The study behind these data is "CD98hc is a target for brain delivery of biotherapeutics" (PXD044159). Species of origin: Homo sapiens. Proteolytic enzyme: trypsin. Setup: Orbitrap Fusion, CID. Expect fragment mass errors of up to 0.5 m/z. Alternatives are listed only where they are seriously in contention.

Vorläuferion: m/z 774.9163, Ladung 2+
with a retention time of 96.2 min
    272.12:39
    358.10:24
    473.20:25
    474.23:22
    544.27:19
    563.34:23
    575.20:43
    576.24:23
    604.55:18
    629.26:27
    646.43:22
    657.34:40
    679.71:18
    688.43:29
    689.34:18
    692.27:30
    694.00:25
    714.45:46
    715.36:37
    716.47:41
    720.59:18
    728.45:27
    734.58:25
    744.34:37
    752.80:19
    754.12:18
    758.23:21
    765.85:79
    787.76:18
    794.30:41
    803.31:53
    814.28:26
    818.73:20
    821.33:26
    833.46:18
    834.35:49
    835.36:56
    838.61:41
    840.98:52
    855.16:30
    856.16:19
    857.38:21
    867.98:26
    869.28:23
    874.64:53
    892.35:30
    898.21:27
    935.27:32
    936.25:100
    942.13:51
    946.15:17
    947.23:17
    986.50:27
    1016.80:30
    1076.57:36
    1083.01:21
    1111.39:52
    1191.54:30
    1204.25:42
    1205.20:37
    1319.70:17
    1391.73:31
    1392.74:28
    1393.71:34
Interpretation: [+229.1629]-GAWLAEETSSLR
Estimated confidence: 99%
Other contenders: nothing close
PTMs: a TMT 6/10/11-plex tag on the N-terminus
Elemental formula: C65[13C]4H110N17[15N]O22
Intensity explained: 20%
Backbone bonds with an ion: 6 of 11
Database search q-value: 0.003
Source protein: Neurochondrin (NCDN, Q9UBB6)
Protein positions: 400-411
Precursor neutral mass: 1547.818 Da
Order taken from the database: G1-A2, T8-R12
Interpreted peaks:
  358.10 b2
  544.27 b3
  563.34 y5
  629.26 a4
  657.34 b4
  692.27 y6
  728.45 b5
  765.85 precursor-H2O 2+
  821.33 y7
  857.38 b6
  892.35 y8
  986.50 b7
  1191.54 y10